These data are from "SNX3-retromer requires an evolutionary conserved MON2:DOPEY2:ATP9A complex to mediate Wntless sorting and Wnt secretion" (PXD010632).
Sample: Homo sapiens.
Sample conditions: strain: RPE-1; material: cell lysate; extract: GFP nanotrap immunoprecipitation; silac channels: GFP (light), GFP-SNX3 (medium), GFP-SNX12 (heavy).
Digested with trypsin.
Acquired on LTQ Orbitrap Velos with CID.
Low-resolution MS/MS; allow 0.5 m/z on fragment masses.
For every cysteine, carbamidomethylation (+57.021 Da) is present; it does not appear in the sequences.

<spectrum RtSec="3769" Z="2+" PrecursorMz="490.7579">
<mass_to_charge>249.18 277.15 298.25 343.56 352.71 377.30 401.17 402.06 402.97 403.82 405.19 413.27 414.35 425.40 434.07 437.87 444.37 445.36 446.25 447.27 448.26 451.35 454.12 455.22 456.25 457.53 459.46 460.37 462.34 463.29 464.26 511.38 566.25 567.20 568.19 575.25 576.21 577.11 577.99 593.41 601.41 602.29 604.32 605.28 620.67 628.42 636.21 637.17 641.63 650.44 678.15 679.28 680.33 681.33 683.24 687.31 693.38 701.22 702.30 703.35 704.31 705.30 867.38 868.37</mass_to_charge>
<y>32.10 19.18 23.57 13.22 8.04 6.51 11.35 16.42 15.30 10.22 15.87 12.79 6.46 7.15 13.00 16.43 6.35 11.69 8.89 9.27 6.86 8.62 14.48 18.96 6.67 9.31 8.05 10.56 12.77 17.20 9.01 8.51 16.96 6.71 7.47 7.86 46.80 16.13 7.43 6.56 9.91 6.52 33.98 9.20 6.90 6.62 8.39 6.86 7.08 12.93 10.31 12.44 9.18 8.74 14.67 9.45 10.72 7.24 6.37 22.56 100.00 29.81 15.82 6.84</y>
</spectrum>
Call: IYQYDLR(+10) (confidence 99%)
Mods: a heavy SILAC label on R7; Elemental formula: C39[13C]6H67N7[15N]4O13; Calculated monoisotopic mass: 979.5003 Da; Error: +1.0 ppm; Explained intensity: 41%; Backbone bonds with an ion: 5 of 6; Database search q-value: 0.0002; Protein: Protein NEDD1 (NEDD1, Q8NHV4); Measured neutral mass: 979.501 Da; Residues whose order the peaks leave open: L6-R7
Marked peaks:
y2: 298.25
y3: 413.27
y4: 576.21
y5: 704.31
y5^2: 352.71
y6: 867.38
b2: 277.15
b3: 405.19
b4: 568.19
b5: 683.24
y5-17: 687.31
a2: 249.18
a3: 377.30
y4 13C: 577.11
y5 13C: 705.30
y6 13C: 868.37